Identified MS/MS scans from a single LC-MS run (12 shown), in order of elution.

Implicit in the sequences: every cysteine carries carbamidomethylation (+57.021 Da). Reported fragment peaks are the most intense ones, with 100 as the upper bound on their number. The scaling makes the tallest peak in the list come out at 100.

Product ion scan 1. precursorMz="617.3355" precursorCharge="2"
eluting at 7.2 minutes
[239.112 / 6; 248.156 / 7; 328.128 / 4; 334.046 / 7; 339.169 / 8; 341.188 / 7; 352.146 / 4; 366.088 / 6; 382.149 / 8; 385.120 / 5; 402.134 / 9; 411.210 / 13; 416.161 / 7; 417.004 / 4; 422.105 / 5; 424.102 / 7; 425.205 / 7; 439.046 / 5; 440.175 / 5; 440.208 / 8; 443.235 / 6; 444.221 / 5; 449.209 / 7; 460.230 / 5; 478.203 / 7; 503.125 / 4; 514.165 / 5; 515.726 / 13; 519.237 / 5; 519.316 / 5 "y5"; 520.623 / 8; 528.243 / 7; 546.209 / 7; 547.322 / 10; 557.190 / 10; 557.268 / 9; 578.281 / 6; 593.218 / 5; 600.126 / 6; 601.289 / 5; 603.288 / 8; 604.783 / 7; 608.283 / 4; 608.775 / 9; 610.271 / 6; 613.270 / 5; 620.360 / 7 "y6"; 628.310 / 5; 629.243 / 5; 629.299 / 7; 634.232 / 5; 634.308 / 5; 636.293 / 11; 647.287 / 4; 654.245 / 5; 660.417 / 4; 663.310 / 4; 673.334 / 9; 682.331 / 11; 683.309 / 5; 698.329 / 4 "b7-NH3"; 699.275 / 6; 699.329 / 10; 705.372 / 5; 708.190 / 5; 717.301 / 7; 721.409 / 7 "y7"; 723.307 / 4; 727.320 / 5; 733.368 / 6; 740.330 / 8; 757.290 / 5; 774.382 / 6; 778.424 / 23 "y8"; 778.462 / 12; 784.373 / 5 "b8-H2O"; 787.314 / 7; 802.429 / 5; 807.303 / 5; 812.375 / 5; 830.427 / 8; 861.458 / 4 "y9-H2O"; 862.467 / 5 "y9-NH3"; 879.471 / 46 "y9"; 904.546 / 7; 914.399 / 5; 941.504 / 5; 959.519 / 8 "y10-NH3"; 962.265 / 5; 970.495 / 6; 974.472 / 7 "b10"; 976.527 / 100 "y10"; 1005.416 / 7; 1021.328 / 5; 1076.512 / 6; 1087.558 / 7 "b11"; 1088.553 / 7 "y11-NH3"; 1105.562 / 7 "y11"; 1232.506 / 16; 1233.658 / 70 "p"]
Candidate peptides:
1. KEPTGTTSTAIK, 99%
Modifications: none
Molecular formula: C52H92N14O20
Theoretical neutral mass: 1232.6612 Da
Precursor mass error: -3.9 ppm

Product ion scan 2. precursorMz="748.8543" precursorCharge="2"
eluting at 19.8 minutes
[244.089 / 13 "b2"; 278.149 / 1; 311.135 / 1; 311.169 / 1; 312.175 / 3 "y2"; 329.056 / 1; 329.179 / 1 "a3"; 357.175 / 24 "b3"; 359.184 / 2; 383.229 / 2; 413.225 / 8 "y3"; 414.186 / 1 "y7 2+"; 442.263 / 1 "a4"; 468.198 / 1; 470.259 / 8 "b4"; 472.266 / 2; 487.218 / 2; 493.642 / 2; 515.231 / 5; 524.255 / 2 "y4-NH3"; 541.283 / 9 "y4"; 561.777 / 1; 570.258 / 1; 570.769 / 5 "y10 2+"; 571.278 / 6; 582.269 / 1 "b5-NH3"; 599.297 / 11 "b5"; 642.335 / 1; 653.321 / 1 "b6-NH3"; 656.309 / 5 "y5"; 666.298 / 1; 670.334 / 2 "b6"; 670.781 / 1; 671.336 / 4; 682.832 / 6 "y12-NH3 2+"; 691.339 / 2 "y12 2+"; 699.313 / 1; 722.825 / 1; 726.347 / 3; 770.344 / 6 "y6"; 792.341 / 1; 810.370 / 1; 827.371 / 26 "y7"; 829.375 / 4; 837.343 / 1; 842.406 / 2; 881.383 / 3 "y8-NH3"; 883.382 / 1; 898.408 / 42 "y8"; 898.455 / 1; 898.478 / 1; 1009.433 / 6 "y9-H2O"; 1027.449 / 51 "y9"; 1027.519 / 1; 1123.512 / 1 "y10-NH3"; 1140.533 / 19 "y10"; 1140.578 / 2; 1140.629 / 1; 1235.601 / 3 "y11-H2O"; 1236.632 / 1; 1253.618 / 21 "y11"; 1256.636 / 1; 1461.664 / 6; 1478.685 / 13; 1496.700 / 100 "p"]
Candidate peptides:
1. DQLLEAGNDQTHR, 99%
Modifications: none
Molecular formula: C60H97N21O24
Theoretical neutral mass: 1495.7015 Da
Precursor mass error: -5.0 ppm

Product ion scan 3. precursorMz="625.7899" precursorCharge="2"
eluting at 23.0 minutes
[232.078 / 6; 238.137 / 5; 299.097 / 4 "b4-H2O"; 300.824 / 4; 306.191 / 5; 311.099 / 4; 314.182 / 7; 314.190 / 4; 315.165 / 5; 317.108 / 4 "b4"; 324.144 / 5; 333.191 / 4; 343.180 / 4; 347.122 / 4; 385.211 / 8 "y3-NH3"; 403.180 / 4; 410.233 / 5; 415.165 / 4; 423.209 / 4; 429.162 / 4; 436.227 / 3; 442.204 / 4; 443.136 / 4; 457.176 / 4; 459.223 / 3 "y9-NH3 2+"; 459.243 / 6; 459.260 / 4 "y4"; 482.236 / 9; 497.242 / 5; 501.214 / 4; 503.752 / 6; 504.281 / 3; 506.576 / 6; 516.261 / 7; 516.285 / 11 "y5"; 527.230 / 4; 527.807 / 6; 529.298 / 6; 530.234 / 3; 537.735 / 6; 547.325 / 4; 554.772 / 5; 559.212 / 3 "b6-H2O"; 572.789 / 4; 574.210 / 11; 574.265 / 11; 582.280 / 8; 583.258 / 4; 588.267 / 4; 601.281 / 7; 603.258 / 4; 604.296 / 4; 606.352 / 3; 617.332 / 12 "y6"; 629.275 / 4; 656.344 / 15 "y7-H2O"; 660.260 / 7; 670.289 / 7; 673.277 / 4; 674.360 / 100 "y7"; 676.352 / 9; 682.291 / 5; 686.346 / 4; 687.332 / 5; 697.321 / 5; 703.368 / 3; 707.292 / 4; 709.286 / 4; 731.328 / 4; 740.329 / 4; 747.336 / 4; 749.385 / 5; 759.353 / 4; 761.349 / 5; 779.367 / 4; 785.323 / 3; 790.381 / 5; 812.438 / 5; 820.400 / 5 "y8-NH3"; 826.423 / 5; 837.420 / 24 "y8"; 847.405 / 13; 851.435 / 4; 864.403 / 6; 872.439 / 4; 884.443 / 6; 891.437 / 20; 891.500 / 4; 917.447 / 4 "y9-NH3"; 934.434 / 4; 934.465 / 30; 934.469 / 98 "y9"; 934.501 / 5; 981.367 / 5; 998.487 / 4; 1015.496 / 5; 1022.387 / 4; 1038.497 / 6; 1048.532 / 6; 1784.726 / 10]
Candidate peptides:
1. DGGSPYGTGGNLR, 99%
Modifications: none
Molecular formula: C51H79N17O20
Theoretical neutral mass: 1249.5687 Da
Precursor mass error: -2.8 ppm

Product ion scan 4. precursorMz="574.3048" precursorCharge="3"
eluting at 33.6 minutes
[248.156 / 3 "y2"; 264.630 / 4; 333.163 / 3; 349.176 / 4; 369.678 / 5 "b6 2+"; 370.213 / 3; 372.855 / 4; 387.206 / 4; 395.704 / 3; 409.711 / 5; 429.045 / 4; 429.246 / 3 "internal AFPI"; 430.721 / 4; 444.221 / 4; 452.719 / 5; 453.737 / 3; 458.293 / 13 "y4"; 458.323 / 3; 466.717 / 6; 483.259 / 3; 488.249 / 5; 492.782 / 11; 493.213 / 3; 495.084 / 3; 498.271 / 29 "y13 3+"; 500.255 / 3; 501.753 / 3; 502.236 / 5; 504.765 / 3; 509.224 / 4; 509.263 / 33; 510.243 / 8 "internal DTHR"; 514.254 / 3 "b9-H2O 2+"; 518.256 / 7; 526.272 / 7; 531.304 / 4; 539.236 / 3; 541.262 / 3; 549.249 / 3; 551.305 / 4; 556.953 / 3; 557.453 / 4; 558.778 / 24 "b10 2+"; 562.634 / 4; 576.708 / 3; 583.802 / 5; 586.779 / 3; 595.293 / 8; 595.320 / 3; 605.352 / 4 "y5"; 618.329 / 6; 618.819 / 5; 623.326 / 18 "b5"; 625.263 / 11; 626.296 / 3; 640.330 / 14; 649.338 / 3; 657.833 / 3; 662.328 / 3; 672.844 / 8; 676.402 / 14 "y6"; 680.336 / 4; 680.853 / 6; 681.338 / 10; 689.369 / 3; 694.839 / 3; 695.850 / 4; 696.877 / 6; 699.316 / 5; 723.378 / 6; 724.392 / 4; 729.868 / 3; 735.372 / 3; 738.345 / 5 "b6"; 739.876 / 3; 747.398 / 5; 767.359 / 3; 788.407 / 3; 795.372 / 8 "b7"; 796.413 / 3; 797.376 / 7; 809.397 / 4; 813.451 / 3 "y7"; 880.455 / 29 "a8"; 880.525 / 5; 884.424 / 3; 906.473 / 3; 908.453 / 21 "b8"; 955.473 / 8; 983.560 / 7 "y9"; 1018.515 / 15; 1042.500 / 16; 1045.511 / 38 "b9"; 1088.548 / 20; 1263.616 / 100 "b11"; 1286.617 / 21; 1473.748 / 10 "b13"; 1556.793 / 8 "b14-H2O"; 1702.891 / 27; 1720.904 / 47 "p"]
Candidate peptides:
1. LDTHRDGLHAFPITK, 99%
Modifications: none
Molecular formula: C77H121N23O22
Theoretical neutral mass: 1719.9057 Da
Precursor mass error: -7.6 ppm

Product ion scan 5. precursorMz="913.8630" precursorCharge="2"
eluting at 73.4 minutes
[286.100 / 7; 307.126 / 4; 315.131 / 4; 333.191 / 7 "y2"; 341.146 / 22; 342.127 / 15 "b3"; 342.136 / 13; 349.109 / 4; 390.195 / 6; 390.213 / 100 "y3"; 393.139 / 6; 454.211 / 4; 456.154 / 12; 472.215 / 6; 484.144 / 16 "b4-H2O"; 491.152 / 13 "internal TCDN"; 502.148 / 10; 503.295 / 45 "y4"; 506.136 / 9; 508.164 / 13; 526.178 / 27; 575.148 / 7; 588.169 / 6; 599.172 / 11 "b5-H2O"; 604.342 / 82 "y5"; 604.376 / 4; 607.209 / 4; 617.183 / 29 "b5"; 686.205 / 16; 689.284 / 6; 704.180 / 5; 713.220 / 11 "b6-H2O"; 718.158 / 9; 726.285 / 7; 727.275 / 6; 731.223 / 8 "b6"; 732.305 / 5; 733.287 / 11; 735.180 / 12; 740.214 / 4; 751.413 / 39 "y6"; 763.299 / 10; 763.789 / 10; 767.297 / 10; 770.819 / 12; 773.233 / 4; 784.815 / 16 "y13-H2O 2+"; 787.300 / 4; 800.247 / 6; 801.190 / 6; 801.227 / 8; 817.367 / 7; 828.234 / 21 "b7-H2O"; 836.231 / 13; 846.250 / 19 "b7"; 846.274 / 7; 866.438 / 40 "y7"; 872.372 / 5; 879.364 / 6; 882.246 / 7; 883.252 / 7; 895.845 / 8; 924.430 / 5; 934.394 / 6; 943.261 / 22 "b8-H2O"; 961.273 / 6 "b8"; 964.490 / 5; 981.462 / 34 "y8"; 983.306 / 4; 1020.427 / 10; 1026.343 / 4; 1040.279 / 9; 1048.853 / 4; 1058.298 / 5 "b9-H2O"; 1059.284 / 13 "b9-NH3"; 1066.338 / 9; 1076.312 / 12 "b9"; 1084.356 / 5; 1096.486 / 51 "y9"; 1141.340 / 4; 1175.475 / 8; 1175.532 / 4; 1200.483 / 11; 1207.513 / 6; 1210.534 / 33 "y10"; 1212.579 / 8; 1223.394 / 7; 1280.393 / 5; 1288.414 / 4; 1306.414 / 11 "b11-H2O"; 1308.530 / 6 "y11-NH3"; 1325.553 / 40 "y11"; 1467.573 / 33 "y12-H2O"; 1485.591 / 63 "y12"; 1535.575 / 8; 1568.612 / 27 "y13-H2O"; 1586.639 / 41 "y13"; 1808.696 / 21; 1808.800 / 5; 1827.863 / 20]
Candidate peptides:
1. (-17.03)-QETCDNDDDFTIGWK, 99%
Modifications: cyclisation to pyroglutamate on the N-terminus
Molecular formula: C77H107N19O31S
Theoretical neutral mass: 1825.7101 Da
Precursor mass error: +0.7 ppm

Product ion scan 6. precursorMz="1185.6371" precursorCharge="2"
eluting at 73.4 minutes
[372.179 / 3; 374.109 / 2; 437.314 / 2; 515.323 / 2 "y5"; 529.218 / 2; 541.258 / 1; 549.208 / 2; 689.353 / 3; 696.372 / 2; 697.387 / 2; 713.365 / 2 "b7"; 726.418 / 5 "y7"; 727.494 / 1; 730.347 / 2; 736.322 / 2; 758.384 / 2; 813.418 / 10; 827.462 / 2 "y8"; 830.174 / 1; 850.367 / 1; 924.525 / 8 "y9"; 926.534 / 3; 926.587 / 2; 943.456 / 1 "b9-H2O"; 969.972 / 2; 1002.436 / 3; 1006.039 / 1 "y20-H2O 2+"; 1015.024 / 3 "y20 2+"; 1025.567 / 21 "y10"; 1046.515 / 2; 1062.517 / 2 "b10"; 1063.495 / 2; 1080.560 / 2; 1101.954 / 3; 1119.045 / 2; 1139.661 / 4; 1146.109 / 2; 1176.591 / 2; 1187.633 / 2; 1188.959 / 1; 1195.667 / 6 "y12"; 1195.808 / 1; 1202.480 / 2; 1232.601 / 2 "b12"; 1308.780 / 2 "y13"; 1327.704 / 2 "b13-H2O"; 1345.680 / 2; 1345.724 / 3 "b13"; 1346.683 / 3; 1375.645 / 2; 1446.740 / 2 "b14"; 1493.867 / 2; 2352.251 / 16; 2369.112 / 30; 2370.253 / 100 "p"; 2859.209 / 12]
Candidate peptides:
1. LVESQGVTM(+15.99)TLGITPTPNAIVGR, 90%
Modifications: oxidation on M9
Molecular formula: C102H176N28O34S
Theoretical neutral mass: 2369.2624 Da
Precursor mass error: -1.2 ppm

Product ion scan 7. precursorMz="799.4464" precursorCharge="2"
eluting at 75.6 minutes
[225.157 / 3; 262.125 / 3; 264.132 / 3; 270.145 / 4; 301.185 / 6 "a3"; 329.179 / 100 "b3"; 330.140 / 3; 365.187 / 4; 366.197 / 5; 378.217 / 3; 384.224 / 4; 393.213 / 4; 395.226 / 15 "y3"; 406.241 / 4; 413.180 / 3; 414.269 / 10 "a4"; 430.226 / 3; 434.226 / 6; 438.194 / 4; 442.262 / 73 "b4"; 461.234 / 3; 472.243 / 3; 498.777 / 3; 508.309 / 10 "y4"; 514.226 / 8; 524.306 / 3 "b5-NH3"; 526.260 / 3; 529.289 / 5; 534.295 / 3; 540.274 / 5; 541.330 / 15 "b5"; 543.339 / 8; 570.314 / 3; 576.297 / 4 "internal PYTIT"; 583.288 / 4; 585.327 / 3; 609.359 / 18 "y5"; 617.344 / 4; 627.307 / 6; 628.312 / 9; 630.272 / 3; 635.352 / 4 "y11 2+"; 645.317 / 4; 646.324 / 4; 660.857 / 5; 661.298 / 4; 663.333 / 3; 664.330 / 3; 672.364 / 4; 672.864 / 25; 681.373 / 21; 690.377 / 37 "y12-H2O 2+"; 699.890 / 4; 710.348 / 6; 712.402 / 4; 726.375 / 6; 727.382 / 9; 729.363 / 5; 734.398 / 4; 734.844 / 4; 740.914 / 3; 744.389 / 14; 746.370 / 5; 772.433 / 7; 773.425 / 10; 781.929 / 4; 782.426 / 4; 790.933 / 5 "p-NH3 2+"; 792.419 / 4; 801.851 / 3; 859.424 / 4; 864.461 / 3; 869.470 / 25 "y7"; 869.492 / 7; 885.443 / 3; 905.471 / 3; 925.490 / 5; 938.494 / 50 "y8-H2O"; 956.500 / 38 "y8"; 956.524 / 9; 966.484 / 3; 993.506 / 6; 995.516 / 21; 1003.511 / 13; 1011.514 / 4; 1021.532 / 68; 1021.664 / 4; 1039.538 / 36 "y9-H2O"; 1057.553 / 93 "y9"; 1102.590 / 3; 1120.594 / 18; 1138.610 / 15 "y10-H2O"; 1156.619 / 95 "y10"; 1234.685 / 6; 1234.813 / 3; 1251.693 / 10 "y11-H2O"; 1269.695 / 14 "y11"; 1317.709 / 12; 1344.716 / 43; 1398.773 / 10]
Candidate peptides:
1. SIQIVTSPYTITFK, 99%
Modifications: none
Molecular formula: C75H120N16O22
Theoretical neutral mass: 1596.8763 Da
Precursor mass error: +1.2 ppm

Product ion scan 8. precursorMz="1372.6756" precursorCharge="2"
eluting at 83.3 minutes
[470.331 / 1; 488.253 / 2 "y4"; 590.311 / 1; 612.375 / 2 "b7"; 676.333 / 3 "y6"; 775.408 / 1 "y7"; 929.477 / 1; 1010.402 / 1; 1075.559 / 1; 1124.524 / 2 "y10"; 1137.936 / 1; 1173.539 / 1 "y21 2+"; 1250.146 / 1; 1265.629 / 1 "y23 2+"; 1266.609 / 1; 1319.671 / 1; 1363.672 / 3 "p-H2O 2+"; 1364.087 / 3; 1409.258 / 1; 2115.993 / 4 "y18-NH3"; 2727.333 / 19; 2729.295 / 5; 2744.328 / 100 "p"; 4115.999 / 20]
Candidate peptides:
1. TLLAVGGWNFGTQQFTTM(+15.99)VSTQANR, 90%
Modifications: oxidation on M18
Molecular formula: C120H186N34O38S
Theoretical neutral mass: 2743.3388 Da
Precursor mass error: -0.8 ppm

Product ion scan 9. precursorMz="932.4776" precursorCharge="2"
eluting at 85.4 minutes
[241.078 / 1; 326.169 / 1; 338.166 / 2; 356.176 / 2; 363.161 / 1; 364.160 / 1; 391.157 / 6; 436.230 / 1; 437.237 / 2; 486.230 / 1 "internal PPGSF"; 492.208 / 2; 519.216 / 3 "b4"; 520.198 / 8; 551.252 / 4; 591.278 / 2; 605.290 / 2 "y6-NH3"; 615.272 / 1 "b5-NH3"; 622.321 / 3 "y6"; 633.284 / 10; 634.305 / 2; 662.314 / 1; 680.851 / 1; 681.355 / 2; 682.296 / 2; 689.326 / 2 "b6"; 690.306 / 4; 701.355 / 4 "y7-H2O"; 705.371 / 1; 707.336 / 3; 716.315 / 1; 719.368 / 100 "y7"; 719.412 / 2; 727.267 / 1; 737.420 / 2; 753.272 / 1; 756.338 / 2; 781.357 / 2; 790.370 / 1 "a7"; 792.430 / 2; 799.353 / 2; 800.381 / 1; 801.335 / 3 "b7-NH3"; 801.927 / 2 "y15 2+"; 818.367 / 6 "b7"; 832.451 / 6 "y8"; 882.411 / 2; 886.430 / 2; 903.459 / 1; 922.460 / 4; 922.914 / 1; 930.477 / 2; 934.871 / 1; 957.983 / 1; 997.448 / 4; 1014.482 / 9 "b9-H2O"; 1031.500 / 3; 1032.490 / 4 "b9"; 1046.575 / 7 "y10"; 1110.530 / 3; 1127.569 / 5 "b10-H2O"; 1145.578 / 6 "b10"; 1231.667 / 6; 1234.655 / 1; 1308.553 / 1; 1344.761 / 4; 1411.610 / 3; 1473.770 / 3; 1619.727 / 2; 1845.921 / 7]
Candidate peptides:
1. NFQELGEITIPPGSFSK, 85%
Modifications: none
Molecular formula: C85H130N20O27
Theoretical neutral mass: 1862.9414 Da
Precursor mass error: -0.4 ppm

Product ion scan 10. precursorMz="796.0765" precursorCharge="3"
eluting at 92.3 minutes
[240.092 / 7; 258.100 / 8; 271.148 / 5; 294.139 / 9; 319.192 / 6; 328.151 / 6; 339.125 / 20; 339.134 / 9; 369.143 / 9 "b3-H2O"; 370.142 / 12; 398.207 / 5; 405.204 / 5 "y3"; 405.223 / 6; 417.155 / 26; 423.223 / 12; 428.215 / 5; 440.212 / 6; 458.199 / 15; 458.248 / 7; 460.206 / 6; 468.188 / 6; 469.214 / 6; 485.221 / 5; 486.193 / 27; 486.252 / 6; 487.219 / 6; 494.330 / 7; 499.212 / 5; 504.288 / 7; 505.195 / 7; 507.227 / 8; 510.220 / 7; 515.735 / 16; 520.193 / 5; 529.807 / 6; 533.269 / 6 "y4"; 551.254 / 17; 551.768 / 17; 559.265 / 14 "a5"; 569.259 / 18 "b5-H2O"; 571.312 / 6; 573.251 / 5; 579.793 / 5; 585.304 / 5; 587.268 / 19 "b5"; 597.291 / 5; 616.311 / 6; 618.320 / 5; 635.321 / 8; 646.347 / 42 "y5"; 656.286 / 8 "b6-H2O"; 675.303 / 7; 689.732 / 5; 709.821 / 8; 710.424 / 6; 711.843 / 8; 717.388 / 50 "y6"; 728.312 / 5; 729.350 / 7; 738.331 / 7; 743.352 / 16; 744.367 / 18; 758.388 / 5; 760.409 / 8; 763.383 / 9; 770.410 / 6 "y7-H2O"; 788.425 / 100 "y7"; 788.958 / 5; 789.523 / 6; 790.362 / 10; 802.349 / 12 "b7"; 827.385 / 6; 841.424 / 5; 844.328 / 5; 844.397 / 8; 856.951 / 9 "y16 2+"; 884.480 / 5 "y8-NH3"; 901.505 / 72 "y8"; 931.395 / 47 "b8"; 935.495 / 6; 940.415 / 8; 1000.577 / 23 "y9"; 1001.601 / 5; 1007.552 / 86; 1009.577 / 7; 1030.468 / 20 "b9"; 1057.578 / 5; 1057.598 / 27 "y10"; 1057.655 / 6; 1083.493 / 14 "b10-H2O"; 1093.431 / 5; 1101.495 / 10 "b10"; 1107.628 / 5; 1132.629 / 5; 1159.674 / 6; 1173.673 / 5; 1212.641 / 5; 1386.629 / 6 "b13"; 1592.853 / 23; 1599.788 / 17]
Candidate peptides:
1. EQEVTSQEVALDGVLAALQETR, 99%
Modifications: none
Molecular formula: C100H168N28O39
Theoretical neutral mass: 2385.2023 Da
Precursor mass error: +2.2 ppm

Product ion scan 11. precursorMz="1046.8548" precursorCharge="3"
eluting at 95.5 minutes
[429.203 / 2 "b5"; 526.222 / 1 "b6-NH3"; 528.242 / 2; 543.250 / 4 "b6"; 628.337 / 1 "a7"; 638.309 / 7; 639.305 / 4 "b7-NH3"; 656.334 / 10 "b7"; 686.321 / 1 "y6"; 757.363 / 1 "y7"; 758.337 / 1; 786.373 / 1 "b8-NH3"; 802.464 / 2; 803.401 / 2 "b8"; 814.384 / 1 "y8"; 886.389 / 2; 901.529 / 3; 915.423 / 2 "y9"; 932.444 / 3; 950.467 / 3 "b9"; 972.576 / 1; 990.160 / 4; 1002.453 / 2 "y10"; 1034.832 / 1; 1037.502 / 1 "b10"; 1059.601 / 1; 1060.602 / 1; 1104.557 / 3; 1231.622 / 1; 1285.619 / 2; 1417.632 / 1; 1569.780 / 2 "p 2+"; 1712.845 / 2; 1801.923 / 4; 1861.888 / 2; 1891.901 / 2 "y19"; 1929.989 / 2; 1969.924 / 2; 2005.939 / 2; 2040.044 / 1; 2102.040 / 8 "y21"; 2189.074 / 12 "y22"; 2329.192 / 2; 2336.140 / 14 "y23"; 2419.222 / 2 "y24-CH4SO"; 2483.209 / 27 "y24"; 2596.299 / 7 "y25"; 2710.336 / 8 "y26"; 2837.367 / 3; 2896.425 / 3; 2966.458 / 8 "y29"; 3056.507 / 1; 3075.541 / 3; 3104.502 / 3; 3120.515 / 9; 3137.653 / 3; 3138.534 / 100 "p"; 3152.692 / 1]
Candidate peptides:
1. TAAGQNIFFSPLGISTALSM(+15.99)LSTGASGETHR, 90%
Modifications: oxidation on M20
Molecular formula: C135H216N38O46S
Theoretical neutral mass: 3137.5452 Da
Precursor mass error: -0.8 ppm

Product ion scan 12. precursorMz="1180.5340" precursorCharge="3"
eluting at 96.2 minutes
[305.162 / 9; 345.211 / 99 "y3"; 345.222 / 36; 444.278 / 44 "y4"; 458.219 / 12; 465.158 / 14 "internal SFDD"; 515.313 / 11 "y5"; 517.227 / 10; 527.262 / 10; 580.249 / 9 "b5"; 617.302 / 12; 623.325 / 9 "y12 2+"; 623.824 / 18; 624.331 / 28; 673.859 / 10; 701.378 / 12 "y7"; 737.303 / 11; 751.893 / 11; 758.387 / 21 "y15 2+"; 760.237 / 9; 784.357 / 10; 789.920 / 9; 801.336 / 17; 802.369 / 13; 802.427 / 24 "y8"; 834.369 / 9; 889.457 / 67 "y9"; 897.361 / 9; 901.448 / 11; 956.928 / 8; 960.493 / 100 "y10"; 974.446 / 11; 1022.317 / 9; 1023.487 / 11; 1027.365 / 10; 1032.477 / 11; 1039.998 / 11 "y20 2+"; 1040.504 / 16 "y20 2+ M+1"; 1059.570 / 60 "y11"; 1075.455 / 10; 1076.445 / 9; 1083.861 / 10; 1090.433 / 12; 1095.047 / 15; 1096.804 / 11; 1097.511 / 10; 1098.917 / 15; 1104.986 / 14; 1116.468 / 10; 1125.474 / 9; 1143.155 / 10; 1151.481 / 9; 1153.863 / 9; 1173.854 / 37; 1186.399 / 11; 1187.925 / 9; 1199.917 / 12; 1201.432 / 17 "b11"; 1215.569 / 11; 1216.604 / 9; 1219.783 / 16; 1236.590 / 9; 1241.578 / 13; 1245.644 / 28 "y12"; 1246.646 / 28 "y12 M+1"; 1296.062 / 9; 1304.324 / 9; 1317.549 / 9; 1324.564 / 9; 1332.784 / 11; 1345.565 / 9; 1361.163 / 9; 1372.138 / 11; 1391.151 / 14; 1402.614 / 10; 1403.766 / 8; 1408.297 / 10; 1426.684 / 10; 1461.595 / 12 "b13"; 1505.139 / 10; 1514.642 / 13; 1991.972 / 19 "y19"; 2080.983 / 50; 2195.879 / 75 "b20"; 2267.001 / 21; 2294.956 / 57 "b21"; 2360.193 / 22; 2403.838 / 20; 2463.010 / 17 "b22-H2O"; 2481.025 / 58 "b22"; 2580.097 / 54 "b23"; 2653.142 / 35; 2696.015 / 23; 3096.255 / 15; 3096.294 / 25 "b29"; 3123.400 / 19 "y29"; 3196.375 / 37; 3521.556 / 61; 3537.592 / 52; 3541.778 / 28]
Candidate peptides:
1. GIDMYGYDGNDFLSFDDVNGVWVASTDAAVPTK, 99%
Modifications: none
Molecular formula: C158H227N37O54S
Theoretical neutral mass: 3538.5875 Da
Precursor mass error: -2.1 ppm

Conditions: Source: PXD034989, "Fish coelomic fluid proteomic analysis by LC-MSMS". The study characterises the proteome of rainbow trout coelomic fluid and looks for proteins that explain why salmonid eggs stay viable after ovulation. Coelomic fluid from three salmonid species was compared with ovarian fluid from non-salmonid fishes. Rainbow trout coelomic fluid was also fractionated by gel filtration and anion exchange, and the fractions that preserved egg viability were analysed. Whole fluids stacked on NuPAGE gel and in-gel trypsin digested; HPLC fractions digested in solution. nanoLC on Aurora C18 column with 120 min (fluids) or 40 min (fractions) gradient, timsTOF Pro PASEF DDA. Digestion enzyme: trypsin. The spectra were recorded on timsTOF Pro.